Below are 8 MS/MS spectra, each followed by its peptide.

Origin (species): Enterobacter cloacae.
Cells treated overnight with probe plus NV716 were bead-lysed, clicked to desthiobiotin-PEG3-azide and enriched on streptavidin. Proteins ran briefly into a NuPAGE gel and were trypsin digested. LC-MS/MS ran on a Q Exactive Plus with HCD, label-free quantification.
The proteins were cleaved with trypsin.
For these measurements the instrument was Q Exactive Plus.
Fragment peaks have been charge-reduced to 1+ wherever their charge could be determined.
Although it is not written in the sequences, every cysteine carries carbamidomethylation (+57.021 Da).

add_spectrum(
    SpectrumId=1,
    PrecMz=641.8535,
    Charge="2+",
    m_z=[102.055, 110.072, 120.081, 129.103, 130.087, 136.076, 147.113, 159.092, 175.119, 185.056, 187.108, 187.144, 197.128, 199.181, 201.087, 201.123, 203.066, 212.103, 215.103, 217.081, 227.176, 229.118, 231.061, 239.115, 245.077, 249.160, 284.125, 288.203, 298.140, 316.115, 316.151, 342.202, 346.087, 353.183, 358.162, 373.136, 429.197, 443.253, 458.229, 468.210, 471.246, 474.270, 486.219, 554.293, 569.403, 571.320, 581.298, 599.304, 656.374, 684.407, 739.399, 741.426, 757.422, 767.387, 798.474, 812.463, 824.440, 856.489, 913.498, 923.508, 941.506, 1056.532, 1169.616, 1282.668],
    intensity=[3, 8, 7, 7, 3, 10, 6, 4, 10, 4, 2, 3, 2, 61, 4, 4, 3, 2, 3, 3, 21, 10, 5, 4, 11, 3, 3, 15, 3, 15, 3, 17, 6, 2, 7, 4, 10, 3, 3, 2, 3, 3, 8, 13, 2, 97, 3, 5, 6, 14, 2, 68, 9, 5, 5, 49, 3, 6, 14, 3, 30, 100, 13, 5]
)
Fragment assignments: [(175.12, "y1"), (288.20, "y2"), (474.27, "y4"), (571.32, "y5"), (684.41, "y6"), (741.43, "y7"), (812.46, "y8"), (941.51, "y9"), (1056.53, "y10"), (1169.62, "y11"), (227.18, "b2"), (342.20, "b3"), (471.25, "b4"), (599.30, "b6"), (554.29, "y5-NH3"), (581.30, "b6-H2O"), (199.18, "a2"), (443.25, "a4"), (201.09, "int EA"), (201.12, "int LD-CO"), (217.08, "int DE-CO"), (229.12, "int LD"), (245.08, "int DE"), (284.13, "int PGE"), (316.12, "int DEA"), (358.16, "int LDE"), (373.14, "int DEAG"), (429.20, "int LDEA"), (102.06, "imm E")]
Best candidate: ILDEAGLPGELR
How sure: 99%
Formula: C56H95N15O19; Precursor error: -0.3 ppm; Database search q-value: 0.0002

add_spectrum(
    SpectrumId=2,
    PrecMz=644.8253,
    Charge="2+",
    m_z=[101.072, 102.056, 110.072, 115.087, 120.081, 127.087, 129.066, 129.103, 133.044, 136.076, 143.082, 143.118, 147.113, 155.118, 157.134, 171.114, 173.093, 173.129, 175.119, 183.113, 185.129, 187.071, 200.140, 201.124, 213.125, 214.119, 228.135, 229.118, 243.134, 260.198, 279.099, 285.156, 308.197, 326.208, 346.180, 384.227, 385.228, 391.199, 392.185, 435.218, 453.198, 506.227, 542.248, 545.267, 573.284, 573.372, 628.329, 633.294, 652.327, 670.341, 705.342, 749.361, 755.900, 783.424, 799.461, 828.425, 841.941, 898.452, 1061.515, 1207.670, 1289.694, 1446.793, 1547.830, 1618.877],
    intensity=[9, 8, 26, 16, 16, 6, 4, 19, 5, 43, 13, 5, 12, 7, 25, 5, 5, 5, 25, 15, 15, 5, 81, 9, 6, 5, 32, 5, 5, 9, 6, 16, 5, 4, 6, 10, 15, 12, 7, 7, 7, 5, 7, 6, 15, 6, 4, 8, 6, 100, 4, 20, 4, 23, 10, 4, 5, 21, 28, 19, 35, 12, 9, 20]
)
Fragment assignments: [(147.11, "y1"), (573.28, "y5"), (670.34, "y6"), (783.42, "y7"), (898.45, "y8"), (1061.52, "y9"), (228.14, "b2"), (391.20, "b3"), (506.23, "b4"), (129.10, "y1-H2O"), (201.12, "y2-NH3"), (652.33, "y6-H2O"), (200.14, "a2"), (229.12, "int DL"), (279.10, "int YD"), (308.20, "int LPP"), (392.19, "int LYD"), (453.20, "int PPEE"), (102.06, "imm E"), (136.08, "imm Y")]
Best candidate: NLYDLPPEEAK
How sure: 99%
Formula: C58H89N13O20; Precursor error: +1.1 ppm; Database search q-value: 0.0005

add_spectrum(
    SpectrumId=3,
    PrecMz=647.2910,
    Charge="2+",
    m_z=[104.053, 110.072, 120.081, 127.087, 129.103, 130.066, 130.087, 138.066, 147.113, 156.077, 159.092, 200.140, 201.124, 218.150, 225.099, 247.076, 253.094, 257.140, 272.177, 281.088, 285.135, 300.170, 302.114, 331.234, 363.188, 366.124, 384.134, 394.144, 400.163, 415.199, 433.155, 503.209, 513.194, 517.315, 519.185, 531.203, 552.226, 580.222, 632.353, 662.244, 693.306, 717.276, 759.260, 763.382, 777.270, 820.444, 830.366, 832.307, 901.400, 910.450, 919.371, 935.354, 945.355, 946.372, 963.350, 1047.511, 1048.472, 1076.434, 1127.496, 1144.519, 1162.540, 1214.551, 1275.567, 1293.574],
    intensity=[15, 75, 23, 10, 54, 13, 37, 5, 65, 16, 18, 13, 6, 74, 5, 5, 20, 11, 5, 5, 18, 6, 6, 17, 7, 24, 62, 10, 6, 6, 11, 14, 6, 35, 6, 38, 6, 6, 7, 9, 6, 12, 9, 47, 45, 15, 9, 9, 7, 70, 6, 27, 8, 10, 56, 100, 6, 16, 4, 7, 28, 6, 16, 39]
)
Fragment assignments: [(147.11, "y1"), (218.15, "y2"), (331.23, "y3"), (517.32, "y4"), (763.38, "y6"), (910.45, "y7"), (1047.51, "y8"), (1162.54, "y9"), (247.08, "b2"), (384.13, "b3"), (531.20, "b4"), (662.24, "b5"), (777.27, "b6"), (963.35, "b7"), (1076.43, "b8"), (129.10, "y1-H2O"), (130.09, "y1-NH3"), (200.14, "y2-H2O"), (201.12, "y2-NH3"), (1144.52, "y9-H2O"), (366.12, "b3-H2O"), (513.19, "b4-H2O"), (759.26, "b6-H2O"), (503.21, "a4"), (935.35, "a7"), (1293.57, "p"), (225.10, "int DH-CO"), (253.09, "int DH"), (257.14, "int HF-CO"), (272.18, "int WL-CO"), (285.14, "int HF"), (300.17, "int WL"), (302.11, "int DW"), (394.14, "int FMD"), (400.16, "int DHF"), (415.20, "int DWL"), (433.16, "int MDW"), (580.22, "int FMDW"), (104.05, "imm M"), (110.07, "imm H"), (120.08, "imm F"), (159.09, "imm W")]
Best candidate: MDHFMDWLAK
How sure: 99%
Formula: C59H84N14O15S2; Precursor error: -0.6 ppm; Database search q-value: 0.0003

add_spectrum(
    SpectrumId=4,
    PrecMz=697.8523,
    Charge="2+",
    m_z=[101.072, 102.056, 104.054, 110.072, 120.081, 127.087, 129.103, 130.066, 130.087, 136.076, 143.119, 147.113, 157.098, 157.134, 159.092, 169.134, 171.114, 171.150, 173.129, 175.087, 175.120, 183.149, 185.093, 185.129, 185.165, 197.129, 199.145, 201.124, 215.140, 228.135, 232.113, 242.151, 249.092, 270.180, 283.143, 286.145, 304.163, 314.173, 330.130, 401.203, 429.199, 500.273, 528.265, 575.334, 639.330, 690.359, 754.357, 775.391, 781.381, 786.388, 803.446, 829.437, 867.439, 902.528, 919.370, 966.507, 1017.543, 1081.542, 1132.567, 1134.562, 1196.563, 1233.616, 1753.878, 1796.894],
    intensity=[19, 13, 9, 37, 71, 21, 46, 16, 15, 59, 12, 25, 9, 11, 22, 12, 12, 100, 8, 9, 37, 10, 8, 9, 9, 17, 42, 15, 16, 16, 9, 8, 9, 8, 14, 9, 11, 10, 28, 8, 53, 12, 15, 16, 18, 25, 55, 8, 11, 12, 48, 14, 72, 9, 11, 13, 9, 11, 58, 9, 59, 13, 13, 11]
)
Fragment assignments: [(175.12, "y1"), (639.33, "y5"), (754.36, "y6"), (867.44, "y7"), (966.51, "y8"), (1081.54, "y9"), (1196.56, "y10"), (199.15, "b2"), (314.17, "b3"), (429.20, "b4"), (528.27, "b5"), (575.33, "y5-CH4SO"), (690.36, "y6-CH4SO"), (803.45, "y7-CH4SO"), (1017.54, "y9-CH4SO"), (1132.57, "y10-CH4SO"), (171.15, "a2"), (401.20, "a4"), (500.27, "a5"), (143.12, "int LG-CO"), (171.11, "int LG"), (330.13, "int VDD"), (104.05, "imm M"), (120.08, "imm F")]
Best candidate: VVDDVIDFM[Oxidation]LGR
How sure: 99%
Formula: C61H99N15O20S; Precursor error: -0.8 ppm; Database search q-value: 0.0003

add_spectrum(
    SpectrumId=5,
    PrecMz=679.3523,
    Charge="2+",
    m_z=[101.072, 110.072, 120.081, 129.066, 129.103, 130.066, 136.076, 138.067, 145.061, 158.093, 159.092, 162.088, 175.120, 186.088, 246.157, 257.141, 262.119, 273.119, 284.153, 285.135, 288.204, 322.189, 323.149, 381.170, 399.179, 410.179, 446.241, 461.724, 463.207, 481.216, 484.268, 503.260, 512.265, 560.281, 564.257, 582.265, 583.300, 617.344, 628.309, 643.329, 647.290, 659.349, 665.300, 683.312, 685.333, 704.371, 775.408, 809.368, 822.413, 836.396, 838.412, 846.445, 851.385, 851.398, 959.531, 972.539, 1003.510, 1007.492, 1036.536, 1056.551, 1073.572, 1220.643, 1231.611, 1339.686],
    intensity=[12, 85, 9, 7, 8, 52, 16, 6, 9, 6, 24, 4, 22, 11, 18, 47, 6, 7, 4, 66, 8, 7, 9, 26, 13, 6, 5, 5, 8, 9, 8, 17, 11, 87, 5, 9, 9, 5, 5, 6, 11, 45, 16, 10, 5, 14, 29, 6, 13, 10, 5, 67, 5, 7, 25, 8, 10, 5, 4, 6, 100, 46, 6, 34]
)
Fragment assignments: [(175.12, "y1"), (617.34, "y5"), (704.37, "y6"), (775.41, "y7"), (846.45, "y8"), (959.53, "y9"), (1073.57, "y10"), (1220.64, "y11"), (285.14, "b2"), (399.18, "b3"), (512.27, "b4"), (583.30, "b5"), (158.09, "y1-NH3"), (1056.55, "y10-NH3"), (381.17, "b3-H2O"), (257.14, "a2"), (484.27, "a4"), (262.12, "int FN"), (446.24, "int FNIA"), (101.07, "imm Q"), (110.07, "imm H"), (120.08, "imm F")]
Best candidate: HFNIAASSLQNR
How sure: 99%
Formula: C58H92N20O18; Precursor error: +0.1 ppm; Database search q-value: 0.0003

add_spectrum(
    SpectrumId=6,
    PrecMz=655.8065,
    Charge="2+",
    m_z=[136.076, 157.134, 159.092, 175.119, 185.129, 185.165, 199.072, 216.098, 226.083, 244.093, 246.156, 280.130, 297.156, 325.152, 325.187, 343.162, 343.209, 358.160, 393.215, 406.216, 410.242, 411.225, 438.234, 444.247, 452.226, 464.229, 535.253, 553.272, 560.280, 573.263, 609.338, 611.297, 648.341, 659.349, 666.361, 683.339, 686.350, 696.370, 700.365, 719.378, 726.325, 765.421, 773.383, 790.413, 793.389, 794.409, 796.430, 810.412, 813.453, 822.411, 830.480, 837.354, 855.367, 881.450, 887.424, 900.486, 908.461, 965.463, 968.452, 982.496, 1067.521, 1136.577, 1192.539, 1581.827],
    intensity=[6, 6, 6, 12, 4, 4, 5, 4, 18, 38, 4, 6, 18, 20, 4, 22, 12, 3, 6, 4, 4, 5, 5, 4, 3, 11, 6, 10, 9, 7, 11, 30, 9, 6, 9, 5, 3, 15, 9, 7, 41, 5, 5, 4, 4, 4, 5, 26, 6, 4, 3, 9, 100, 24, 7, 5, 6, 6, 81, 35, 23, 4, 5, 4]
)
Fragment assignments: [(175.12, "y1"), (246.16, "y2"), (464.23, "y4"), (611.30, "y5"), (726.33, "y6"), (855.37, "y7"), (968.45, "y8"), (1067.52, "y9"), (244.09, "b2"), (343.16, "b3"), (837.35, "y7-H2O"), (226.08, "b2-H2O"), (325.15, "b3-H2O"), (438.23, "b4-H2O"), (216.10, "a2"), (358.16, "int IED")]
Best candidate: ENVIEDFSMAR
How sure: 99%
Formula: C55H87N15O20S; Precursor error: +0.9 ppm; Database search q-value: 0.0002

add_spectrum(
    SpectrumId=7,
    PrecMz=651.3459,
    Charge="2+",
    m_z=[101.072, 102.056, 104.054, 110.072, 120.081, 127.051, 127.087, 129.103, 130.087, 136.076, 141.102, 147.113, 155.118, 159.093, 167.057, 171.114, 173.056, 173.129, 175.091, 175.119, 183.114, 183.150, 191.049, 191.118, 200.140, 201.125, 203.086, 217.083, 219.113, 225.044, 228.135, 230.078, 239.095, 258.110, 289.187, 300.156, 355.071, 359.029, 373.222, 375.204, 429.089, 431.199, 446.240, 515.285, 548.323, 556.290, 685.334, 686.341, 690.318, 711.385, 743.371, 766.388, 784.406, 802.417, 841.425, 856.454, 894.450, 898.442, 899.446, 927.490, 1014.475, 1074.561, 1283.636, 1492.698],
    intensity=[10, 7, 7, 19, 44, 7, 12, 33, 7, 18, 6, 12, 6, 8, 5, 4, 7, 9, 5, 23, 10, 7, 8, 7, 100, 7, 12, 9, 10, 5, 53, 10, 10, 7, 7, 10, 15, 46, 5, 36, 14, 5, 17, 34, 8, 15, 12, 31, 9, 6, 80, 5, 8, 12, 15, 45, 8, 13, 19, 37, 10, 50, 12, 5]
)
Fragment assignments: [(147.11, "y1"), (289.19, "y3"), (515.29, "y5"), (743.37, "y8"), (856.45, "y9"), (927.49, "y10"), (1074.56, "y11"), (228.14, "b2"), (375.20, "b3"), (446.24, "b4"), (129.10, "y1-H2O"), (130.09, "y1-NH3"), (201.13, "y2-NH3"), (200.14, "a2"), (171.11, "int IG"), (191.12, "int FA-CO"), (219.11, "int FA"), (102.06, "imm E"), (120.08, "imm F")]
Best candidate: NIFAIGGNPEAAK
How sure: 99%
Formula: C58H92N16O18; Precursor error: -0.2 ppm; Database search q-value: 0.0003

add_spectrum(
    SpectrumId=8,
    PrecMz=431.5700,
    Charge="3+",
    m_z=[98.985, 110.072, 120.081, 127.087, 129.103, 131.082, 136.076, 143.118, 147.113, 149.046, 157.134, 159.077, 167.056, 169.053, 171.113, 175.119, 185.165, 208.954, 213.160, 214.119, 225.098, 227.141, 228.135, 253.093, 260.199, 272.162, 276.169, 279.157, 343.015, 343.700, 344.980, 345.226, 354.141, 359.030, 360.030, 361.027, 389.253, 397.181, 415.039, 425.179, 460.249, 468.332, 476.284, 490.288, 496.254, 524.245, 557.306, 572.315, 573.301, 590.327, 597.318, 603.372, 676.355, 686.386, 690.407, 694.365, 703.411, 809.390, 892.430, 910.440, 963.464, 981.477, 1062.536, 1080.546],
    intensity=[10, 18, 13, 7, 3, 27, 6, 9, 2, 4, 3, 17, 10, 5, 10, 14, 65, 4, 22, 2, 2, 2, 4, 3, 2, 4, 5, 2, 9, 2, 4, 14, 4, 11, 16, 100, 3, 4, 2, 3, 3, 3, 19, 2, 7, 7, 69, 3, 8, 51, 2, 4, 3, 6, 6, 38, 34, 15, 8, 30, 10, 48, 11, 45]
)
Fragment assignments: [(175.12, "y1"), (345.23, "y3"), (460.25, "y4"), (557.31, "y5"), (279.16, "y5++"), (694.37, "y6"), (809.39, "y7"), (910.44, "y8"), (981.48, "y9"), (1080.55, "y10"), (597.32, "y11++"), (213.16, "b2"), (676.36, "y6-H2O"), (892.43, "y8-H2O"), (963.46, "y9-H2O"), (1062.54, "y10-H2O"), (185.17, "a2"), (143.12, "int VA-CO"), (171.11, "int VA"), (225.10, "int DH-CO"), (253.09, "int DH"), (272.16, "int VAT"), (354.14, "int TDH"), (425.18, "int ATDH"), (110.07, "imm H")]
Best candidate: VIVATDHPDVAR
How sure: 99%
Formula: C56H93N17O18; Precursor error: -0.2 ppm; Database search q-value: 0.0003; From protein: 3-deoxy-manno-octulosonate cytidylyltransferase (kdsB, A0A7H8UIM8); Protein positions: 45-56; Taxon: Enterobacter cloacae